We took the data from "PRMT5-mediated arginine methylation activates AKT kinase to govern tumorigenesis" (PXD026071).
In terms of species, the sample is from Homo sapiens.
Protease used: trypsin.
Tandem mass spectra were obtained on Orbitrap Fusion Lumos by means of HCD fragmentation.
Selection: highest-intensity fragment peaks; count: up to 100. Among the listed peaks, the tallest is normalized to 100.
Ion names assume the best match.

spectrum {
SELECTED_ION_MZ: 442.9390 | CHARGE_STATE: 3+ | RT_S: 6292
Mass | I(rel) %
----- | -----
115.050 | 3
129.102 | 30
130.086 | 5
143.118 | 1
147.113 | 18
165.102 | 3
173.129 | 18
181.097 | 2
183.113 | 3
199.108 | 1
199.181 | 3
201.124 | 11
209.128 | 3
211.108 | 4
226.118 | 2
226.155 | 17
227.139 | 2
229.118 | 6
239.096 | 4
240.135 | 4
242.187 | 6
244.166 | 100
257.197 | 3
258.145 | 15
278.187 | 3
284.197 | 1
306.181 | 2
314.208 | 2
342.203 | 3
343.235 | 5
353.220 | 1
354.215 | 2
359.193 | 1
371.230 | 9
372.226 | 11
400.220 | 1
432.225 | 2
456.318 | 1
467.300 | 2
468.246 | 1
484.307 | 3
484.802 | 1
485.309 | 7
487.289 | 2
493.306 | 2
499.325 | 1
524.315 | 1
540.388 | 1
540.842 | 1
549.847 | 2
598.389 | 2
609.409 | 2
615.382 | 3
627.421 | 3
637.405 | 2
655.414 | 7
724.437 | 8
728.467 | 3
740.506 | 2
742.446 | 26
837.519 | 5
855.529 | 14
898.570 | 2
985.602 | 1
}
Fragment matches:
- 147.11: y1
- 244.17: y2
- 359.19: y3
- 487.29: y4
- 615.38: y5
- 728.47: y6
- 898.57: y8
- 985.60: y9
- 493.31: y9²⁺
- 549.85: y10²⁺
- 229.12: b2
- 342.20: b3
- 129.10: y1-H2O
- 130.09: y1-NH3
- 226.16: y2-H2O
- 227.14: y2-NH3
- 540.84: y10-H2O²⁺
- 211.11: b2-H2O
- 468.25: b5-H2O
- 201.12: a2
- 314.21: a3
- 240.14: internal LSG-H2O
- 242.19: internal LK
- 257.20: internal KK
- 258.15: internal LSG
- 284.20: internal GLL
- 371.23: internal LLSG
- 372.23: internal KKD
- 485.31: internal LKKD
Best candidate: (fo)-SLLSGLLKKDPK, probability 0.85
PTMs: formylation on the N-terminus | Elemental formula: C60H107N15O18 | Precursor error: +2.5 ppm | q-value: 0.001 | Source protein: RAC-alpha serine/threonine-protein kinase (AKT1, P31749) | Precursor neutral mass: 1325.795 Da